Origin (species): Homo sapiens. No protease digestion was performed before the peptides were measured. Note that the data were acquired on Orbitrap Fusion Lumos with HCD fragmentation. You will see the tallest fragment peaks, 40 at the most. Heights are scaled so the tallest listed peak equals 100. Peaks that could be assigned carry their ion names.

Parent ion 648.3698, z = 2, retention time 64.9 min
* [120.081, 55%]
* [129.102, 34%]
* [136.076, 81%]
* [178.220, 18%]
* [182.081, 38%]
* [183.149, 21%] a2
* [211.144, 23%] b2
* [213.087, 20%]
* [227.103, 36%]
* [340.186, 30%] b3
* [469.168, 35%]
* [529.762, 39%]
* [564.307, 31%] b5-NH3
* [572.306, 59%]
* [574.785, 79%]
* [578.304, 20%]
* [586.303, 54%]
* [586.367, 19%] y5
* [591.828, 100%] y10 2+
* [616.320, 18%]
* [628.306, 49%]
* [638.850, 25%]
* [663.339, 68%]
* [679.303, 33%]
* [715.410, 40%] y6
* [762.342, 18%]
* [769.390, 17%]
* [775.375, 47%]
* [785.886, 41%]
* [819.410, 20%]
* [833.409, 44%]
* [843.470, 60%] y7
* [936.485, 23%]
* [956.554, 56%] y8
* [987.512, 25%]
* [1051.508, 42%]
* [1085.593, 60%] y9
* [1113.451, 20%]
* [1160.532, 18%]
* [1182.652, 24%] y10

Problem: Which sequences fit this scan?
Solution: LPELQEQVRAL 99%

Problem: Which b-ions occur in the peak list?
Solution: b2 and b3.

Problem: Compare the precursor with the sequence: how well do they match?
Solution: Error +0.4 ppm vs. calculated m/z 648.3695.